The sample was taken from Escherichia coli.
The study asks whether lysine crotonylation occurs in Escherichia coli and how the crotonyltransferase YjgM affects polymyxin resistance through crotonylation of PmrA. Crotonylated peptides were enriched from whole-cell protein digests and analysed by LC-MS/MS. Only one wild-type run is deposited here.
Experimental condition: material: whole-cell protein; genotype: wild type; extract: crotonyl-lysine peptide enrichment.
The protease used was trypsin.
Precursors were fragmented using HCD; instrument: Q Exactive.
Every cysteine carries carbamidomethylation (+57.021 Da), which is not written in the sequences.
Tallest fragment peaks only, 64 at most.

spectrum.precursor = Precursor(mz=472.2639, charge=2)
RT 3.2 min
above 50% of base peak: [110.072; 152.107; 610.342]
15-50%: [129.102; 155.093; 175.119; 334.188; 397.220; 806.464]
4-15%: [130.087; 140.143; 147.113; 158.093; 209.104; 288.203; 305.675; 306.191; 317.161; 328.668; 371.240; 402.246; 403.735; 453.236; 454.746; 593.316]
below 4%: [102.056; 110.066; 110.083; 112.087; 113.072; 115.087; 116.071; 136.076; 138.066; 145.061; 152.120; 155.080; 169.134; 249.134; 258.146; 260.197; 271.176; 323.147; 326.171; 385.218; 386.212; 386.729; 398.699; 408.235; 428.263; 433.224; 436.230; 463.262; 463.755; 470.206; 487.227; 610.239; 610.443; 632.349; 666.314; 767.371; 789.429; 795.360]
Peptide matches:
  HK[+68.0262]HANLR (99%)
Modifications: crotonylation on K2
Formula: C41H66N16O10
Calculated mass: 942.5148 Da
Precursor error: -1.6 ppm
Intensity explained: 63%
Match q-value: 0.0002
From protein: Large ribosomal subunit protein bL35 (rpmI, P0A7Q2)
Location: 24-30
Taxon: Escherichia coli
Precursor neutral mass: 942.513 Da
Assignments:
Imm-H	110.072
Imm-R-NH3	112.087
y(1)-NH3	158.093
y(1)	175.119
internal-HA	209.104
y(2)-NH3	271.176
y(2)	288.203
y(5)^2	305.675
a(2)	306.191
b(2)-NH3	317.161
internal-HAN	323.147
b(5)^2	328.668
b(2)	334.188
y(3)-NH3	385.218
y(3)	402.246
y(6)^2	403.735
internal-HANL	436.230
b(3)-H2O	453.236
p-H2O^2	463.262
p-NH3^2	463.755
y(5)-NH3	593.316
y(5)	610.342
y(6)	806.464